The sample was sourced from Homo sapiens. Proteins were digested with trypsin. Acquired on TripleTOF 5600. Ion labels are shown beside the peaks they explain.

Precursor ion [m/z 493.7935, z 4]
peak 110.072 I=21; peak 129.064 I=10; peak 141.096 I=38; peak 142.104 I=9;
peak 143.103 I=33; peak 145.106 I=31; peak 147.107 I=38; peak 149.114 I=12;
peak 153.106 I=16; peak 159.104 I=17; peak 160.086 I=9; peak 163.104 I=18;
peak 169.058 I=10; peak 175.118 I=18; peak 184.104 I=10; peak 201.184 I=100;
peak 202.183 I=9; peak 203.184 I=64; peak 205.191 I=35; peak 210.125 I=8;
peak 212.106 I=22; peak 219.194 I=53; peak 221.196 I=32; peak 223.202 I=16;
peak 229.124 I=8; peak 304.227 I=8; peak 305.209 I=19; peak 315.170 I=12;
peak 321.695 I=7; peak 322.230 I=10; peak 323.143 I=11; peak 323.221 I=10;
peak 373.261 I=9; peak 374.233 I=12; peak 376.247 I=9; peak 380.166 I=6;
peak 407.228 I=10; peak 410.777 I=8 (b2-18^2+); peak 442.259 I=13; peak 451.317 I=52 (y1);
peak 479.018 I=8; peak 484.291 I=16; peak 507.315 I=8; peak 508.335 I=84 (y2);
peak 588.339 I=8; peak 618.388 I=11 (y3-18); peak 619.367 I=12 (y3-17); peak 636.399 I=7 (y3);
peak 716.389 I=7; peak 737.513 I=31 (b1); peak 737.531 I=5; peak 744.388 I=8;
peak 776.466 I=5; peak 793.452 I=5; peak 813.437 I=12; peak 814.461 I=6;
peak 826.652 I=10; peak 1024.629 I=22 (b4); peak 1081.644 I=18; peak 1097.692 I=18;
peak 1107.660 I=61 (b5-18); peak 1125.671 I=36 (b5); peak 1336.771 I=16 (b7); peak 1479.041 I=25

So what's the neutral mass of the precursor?
Using (m/z − 1.00728) × 4, the mass is 1971.145 Da.

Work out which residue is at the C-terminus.
Residue: lysine (K).

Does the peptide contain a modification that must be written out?
Yes. What should be reported: an iTRAQ 8-plex tag on the N-terminus, an iTRAQ 8-plex tag on K1 and an iTRAQ 8-plex tag on K10.

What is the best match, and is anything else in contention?
[+304.2054]-K[+304.2054]TEGTPNQGK[+304.2054] [confident]

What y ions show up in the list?
y1, y2 and y3.